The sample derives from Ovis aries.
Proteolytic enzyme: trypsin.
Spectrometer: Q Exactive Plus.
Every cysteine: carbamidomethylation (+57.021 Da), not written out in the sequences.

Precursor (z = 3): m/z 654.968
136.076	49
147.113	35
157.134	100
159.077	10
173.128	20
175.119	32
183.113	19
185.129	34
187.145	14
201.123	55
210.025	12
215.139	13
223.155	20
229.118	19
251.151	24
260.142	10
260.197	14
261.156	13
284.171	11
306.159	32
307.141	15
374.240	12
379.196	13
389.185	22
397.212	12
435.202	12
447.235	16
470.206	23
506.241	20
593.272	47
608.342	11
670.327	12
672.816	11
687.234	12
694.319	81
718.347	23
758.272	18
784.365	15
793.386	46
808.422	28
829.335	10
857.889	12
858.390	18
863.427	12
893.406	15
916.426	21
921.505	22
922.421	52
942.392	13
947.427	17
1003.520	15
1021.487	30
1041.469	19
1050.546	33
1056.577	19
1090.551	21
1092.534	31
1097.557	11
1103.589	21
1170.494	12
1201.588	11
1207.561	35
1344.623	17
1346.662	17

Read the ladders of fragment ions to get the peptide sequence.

From precursor m/z 654.968 and charge 3+, the neutral mass comes to 1961.882 Da.

y ions: C-terminus first, starting mass water plus a proton (19.018):
y1 175.119: +156.101 = R
y2 306.159: +131.040 = M
y3 435.202: +129.043 = E
y4 506.241: +71.039 = A
y5 593.272: +87.031 = S
y6 694.319: +101.047 = T
y7 793.386: +99.067 = V
y8 922.421: +129.035 = E
y9 1021.487: +99.066 = V
y10 1092.534: +71.047 = A
y11 1207.561: +115.027 = D
y12 1344.623: +137.062 = H
Going from the last y ion to the whole peptide (MH+): 618.27 = unidentified residues

The b series goes from the N-terminus, and its starting value is a proton (1.007):
b2 185.129: +184.122 = a gap (could be A + L/I, in either order)
b(n) 942.392: +757.263 = unidentified residues
b(n) 1041.469: +99.077 = V

Between the cleavages of b 185.129 and y 1344.623, by the precursor mass: 434.14 = unidentified residues

Partial sequence: [184.122][434.14]HDAVEVTSAEMR.

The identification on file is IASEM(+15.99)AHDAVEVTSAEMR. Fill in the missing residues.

184.122 Da is IA, whose residues add up to 184.121.
434.14 Da is SEM(+15.99)A, whose residues add up to 434.147.
Peptide mass: 1961.882 Da (calculated).

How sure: 99%
Fragment ions: 157.134: a2, 159.077: int(AS), 173.128: int(VT-CO), 175.119: y1, 183.113: int(VT-H2O), 185.129: b2, 201.123: int(VT), 229.118: int(VE), 306.159: y2, 435.202: y3, 506.241: y4, 593.272: y5, 672.816: y12++, 694.319: y6, 793.386: y7, 922.421: y8, 942.392: b9, 1021.487: y9, 1041.469: b10, 1092.534: y10, 1207.561: y11, 1344.623: y12
Likely also present: AIGSASEGAQSSLQEVYHK (3+), giving 147.113: y1, 284.171: y2, 447.235: y3, 1003.520: y8, 1090.551: y9, 1346.662: y12